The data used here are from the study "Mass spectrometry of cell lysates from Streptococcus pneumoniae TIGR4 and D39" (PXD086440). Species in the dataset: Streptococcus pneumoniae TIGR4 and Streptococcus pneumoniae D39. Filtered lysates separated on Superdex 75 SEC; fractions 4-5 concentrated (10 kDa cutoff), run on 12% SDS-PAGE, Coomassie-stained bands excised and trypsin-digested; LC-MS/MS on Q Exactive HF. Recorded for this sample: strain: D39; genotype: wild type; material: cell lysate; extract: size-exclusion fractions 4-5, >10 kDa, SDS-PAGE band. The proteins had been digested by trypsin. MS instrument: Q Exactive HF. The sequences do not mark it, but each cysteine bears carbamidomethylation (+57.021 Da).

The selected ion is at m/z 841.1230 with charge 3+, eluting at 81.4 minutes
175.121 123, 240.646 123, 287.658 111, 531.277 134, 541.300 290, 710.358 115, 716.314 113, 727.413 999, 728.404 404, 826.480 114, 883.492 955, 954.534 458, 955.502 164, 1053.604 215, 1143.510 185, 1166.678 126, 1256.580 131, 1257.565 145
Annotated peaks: 175.121 -> y1 | 727.413 -> y7 | 826.480 -> y8 | 883.492 -> y9 | 954.534 -> y10 | 1053.604 -> y11 | 1166.678 -> y12 | 541.300 -> b6 | 1143.510 -> b12 | 1256.580 -> b13
ID: AVEAGLVESGDDIVIVAGVPVGEAVR (confidence 90%)
Molecular formula: C110H185N29O38 | Theoretical neutral mass: 2520.3435 Da | Error: +1.4 ppm | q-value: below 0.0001 | Measured neutral mass: 2520.347 Da | Order not fixed by the main ion series: A1-L6, V7-D12, P20-V25